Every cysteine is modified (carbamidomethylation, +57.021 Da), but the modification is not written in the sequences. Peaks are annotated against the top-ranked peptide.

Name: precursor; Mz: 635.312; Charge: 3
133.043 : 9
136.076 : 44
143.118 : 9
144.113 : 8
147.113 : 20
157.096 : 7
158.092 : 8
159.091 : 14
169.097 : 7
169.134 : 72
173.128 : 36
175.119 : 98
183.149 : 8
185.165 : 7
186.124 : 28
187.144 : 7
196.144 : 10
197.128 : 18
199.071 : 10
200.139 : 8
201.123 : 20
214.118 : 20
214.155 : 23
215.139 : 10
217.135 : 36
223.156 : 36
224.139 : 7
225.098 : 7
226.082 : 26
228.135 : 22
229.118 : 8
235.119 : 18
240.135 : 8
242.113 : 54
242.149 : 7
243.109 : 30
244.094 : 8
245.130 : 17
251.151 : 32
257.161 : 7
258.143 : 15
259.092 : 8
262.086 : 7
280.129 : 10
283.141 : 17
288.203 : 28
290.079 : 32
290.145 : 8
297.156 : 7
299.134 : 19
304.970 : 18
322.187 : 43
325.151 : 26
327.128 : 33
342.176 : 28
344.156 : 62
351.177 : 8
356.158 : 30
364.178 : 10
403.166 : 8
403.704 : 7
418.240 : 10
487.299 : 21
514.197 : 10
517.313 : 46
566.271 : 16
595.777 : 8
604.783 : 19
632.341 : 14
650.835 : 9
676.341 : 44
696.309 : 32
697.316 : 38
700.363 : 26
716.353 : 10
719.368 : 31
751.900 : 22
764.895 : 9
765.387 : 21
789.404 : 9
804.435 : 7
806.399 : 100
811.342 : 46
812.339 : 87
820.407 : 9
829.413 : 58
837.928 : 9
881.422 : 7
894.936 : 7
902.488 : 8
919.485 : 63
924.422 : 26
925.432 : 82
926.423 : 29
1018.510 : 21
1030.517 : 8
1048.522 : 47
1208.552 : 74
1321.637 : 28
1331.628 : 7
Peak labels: 806.399 -> y7 | 175.119 -> y1 | 1208.552 -> y10 | 919.485 -> y8 | 242.113 -> b2 | 1048.522 -> y9 | 517.313 -> y4 | 719.368 -> y6 | 356.158 -> b3 | 1321.637 -> y11 | 342.176 -> int(QNV) | 214.118 -> a2 | 604.783 -> y10++ | 632.341 -> y5 | 716.353 -> y12-H2O++ | 418.240 -> y3 | 133.043 -> imm(C(cam)) | 158.092 -> y1-NH3 | 351.177 -> y6-H2O++ | 403.166 -> int(ICE) | 1030.517 -> y9-H2O | 595.777 -> y10-H2O++ | 290.145 -> y2 | 403.704 -> y7++
First choice: (ac)-AQNVQICEISSDVKDR (confidence 99%)
Matched intensity: 31%
Protein: ADF-H domain-containing protein (DPMN_095697, A0A9D4L6Z7)
Location: 2-17

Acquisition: Organism of origin: Dreissena polymorpha. The proteins had been digested by trypsin. What were the spectra measured on? Q Exactive HF.